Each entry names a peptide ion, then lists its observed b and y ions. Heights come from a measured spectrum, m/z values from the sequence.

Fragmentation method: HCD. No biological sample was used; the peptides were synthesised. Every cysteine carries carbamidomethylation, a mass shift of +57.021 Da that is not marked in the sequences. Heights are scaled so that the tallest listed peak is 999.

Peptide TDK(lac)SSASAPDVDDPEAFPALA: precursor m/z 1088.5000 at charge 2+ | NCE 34
203.139=320 (y2);
217.082=23 (b2);
274.176=90 (y3);
371.229=999 (y4);
417.198=203 (b3);
504.230=89 (b4);
518.297=179 (y5);
591.262=32 (b5);
662.299=71 (b6);
729.815=17 (b14 2+);
749.331=77 (b7);
815.430=47 (y8);
820.368=177 (b8);
1032.448=20 (b10);
1131.516=23 (b11);
1246.543=32 (b12);
1356.632=46 (y13);
1361.570=55 (b13)

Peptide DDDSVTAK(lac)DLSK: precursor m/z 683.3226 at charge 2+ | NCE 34
147.113=435 (y1);
231.061=524 (b2);
234.145=257 (y2);
346.088=280 (b3);
347.229=223 (y3);
433.120=213 (b4);
462.256=200 (y4);
662.372=254 (y5);
733.409=345 (y6);
834.457=999 (y7);
904.389=67 (b8);
933.525=257 (y8);
1020.557=136 (y9);
1135.584=79 (y10)

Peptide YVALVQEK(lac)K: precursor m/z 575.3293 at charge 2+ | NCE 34
147.113=139 (y1);
263.139=501 (b2);
334.176=312 (b3);
347.229=455 (y2);
447.260=32 (b4);
476.271=149 (y3);
604.330=256 (y4);
703.398=468 (y5);
816.483=254 (y6);
887.520=999 (y7);
986.588=85 (y8)

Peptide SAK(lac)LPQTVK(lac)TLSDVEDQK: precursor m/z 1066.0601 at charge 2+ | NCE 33
147.113=47 (y1);
159.076=34 (b2);
275.171=102 (y2);
359.193=999 (b3);
390.198=51 (y3);
472.277=54 (b4);
519.241=65 (y4);
618.309=43 (y5);
733.336=65 (y6);
820.368=185 (y7);
830.425=94 (y14 2+);
886.967=30 (y15 2+);
933.452=87 (y8);
1034.500=221 (y9);
1234.616=168 (y10);
1333.685=48 (y11);
1434.732=102 (y12);
1659.844=284 (y14);
1772.928=32 (y15)

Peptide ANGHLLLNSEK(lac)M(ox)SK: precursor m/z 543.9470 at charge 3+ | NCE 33
147.113=233 (y1);
186.087=91 (b2);
234.145=220 (y2);
243.109=18 (b3);
291.152=37 (y4 2+);
355.673=14 (y5 2+);
380.168=247 (b4);
381.180=392 (y3);
399.189=121 (y6 2+);
417.235=37 (b8 2+);
456.211=30 (y7 2+);
460.751=15 (b9 2+);
493.252=523 (b5);
581.296=667 (y4);
606.336=999 (b6);
710.339=329 (y5);
719.420=318 (b7);
797.371=495 (y6);
833.463=117 (b8);
911.414=277 (y7);
920.495=34 (b9);
1024.498=41 (y8);
1049.537=44 (b10);
1137.582=19 (y9);
1250.666=14 (y10)

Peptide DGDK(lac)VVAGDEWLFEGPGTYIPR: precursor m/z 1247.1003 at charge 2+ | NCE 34
175.119=843 (y1);
272.172=666 (y2);
288.083=86 (b3);
385.256=110 (y3);
488.199=752 (b4);
587.267=390 (b5);
686.336=104 (b6);
803.441=258 (y7);
860.462=999 (y8);
989.505=444 (y9);
1136.573=557 (y10);
1249.658=423 (y11);
1435.737=354 (y12);
1564.779=157 (y13);
1736.828=518 (y15);
1807.865=490 (y16);
1906.933=453 (y17)

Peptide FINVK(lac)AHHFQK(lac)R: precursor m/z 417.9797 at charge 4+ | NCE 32
175.119=404 (y1);
261.160=195 (b2);
263.145=20 (y5 3+);
325.685=24 (y4 2+);
373.216=3 (b6 2+);
375.203=105 (b3);
375.235=92 (y2);
394.214=228 (y5 2+);
399.216=267 (y8 3+);
432.239=62 (y9 3+);
462.744=142 (y6 2+);
470.253=186 (y10 3+);
498.262=329 (y7 2+);
507.948=52 (y11 3+);
598.320=999 (y8 2+);
647.854=223 (y9 2+);
650.362=198 (y4);
704.876=225 (y10 2+);
787.421=189 (y5);
882.483=6 (b7);
924.480=44 (y6);
995.517=49 (y7)

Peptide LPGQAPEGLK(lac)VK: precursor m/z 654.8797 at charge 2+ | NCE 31
147.113=841 (y1);
211.144=241 (b2);
246.181=115 (y2);
373.226=36 (y6 2+);
396.224=210 (b4);
421.753=23 (y7 2+);
446.297=160 (y3);
467.261=151 (b5);
559.381=53 (y4);
598.338=937 (y11 2+);
616.403=195 (y5);
750.378=57 (b8);
842.498=999 (y7);
863.462=46 (b9);
913.535=363 (y8);
1041.594=17 (y9);
1098.615=402 (y10);
1162.647=88 (b11);
1195.668=11 (y11)

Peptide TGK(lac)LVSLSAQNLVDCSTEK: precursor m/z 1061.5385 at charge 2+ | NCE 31
147.113=65 (y1);
359.193=999 (b3);
377.203=39 (y3);
464.235=32 (y4);
465.269=4 (b9 2+);
472.277=481 (b4);
571.345=253 (b5);
624.266=2 (y5);
658.377=62 (b6);
771.461=8 (b7);
829.925=2 (b15 2+);
858.493=16 (b8);
923.964=3 (b17 2+);
929.530=8 (b9);
1057.589=2 (b10);
1171.632=26 (b11);
1193.547=4 (y10);
1284.716=21 (b12);
1383.784=5 (b13);
1498.811=8 (b14)

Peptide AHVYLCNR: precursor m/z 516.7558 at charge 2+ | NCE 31
175.119=126 (y1);
209.103=999 (b2);
289.162=38 (y2);
308.172=263 (b3);
363.174=10 (y5 2+);
412.708=5 (y6 2+);
429.700=4 (b7 2+);
449.193=53 (y3);
471.235=45 (b4);
481.237=221 (y7 2+);
562.277=142 (y4);
584.319=21 (b5);
725.340=560 (y5);
824.408=610 (y6);
858.393=4 (b7);
961.467=3 (y7)

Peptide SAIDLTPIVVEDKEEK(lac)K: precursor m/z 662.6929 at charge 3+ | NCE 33
147.113=317 (y1);
159.076=380 (b2);
272.160=73 (b3);
347.229=198 (y2);
387.187=167 (b4);
476.271=44 (y3);
489.243=51 (y7 2+);
588.311=148 (y9 2+);
601.319=44 (b6);
605.314=75 (y4);
644.853=62 (y10 2+);
693.380=999 (y11 2+);
733.409=119 (y5);
743.904=179 (y12 2+);
800.446=56 (y13 2+);
848.436=95 (y6);
857.959=111 (y14 2+);
977.479=307 (y7);
1076.547=492 (y8);
1175.615=474 (y9);
1288.699=76 (y10);
1385.752=438 (y11)

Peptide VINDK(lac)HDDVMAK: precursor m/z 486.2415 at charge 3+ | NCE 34
147.113=999 (y1);
213.160=204 (b2);
218.150=571 (y2);
349.190=270 (y3);
408.189=98 (y7 2+);
448.259=218 (y4);
508.247=274 (y8 2+);
563.286=56 (y5);
565.761=189 (y9 2+);
622.782=539 (y10 2+);
642.346=33 (b5);
678.313=317 (y6);
679.324=254 (y11 2+);
815.372=493 (y7);
1009.458=147 (b8);
1015.488=95 (y8);
1130.515=75 (y9)